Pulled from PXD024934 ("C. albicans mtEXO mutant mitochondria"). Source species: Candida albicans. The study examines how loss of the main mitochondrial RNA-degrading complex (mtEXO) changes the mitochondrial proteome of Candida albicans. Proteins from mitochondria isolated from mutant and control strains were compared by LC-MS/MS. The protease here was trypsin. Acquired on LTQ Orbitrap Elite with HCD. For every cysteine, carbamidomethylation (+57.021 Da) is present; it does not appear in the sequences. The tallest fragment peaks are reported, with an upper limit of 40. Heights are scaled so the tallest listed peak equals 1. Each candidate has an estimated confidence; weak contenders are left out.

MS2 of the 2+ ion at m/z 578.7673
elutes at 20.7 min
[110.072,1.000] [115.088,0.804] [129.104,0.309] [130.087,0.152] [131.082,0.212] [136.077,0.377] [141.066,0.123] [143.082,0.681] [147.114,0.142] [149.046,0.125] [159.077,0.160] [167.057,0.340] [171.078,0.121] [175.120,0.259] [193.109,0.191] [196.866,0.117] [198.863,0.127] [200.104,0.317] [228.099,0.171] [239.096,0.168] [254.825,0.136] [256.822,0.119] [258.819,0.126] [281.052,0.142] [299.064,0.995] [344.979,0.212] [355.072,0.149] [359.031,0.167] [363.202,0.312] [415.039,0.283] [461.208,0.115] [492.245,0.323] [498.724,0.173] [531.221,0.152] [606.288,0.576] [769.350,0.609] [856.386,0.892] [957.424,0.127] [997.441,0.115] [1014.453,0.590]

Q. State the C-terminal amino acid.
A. R (arginine).

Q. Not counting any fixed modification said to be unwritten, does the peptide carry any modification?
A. Negative.

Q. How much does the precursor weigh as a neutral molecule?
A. 1155.520 Da, calculated as (m/z − 1.00728) × 2.

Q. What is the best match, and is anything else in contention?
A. AAGTSYNESTR (prob. 0.99)

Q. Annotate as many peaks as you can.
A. a2+ = 115.088; int(GT-CO) = 131.082; imm Y = 136.077; int(GT-H2O) = 141.066; b2+ = 143.082; int(GT) = 159.077; y1+ = 175.120; b3+ = 200.104; y3+ = 363.202; y4+ = 492.245; y9-H2O++ = 498.724; y5+ = 606.288; y6+ = 769.350; y7+ = 856.386; y8+ = 957.424; y9+ = 1014.453

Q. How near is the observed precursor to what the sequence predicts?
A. Theory gives m/z 578.7651; the error is then +3.8 ppm.

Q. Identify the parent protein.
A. Uncharacterized protein (CAALFM_CR04390CA, A0A1D8PSQ6), residues 549 to 559.